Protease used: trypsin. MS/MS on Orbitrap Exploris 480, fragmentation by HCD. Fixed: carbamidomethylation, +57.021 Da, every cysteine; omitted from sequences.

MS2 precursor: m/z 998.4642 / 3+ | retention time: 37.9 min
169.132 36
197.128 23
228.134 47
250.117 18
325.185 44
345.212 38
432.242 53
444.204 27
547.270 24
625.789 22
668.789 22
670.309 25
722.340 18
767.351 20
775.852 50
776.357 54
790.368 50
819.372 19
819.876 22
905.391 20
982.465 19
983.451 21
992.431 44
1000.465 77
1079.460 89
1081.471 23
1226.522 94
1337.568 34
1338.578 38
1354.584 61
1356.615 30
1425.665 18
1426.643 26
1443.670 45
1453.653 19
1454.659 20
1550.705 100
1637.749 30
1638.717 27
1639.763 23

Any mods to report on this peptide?
No modification to report.

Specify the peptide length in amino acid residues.
28 residues.

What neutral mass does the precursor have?
2992.371 Da = 3 × (m/z − 1.00728).

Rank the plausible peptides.
LNAEKNDNTPSTASPVQFSSDGWDSPTK (prob. 99%)

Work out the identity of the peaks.
y14 at 1550.705, y11 at 1226.522, y10 at 1079.460, b9 at 1000.465, y12 at 1354.584, y14^2 isotope at 776.357, y4 at 432.242, y7 at 790.368, y14^2 at 775.852, b2 at 228.134, b14 at 1443.670, y9 at 992.431, PVQ internal at 325.185, y3 at 345.212, y12-17 isotope at 1338.578, PV-28 internal at 169.132, y12-17 at 1337.568, b13 at 1356.615, y15 at 1637.749, y8-18^2 at 444.204, b14-17 at 1426.643, b13-17^2 at 670.309, y5 at 547.270, b16 at 1639.763, PV internal at 197.128, y12-18^2 at 668.789, y15^2 isotope at 819.876, b9-17 at 983.451, y8 at 905.391, y13 isotope at 1454.659, y14-17^2 at 767.351, y13 at 1453.653, y15^2 at 819.372, b9-18 at 982.465, b14^2 at 722.340, b14-18 at 1425.665

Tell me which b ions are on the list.
b2, b9, b13, b14 and b16.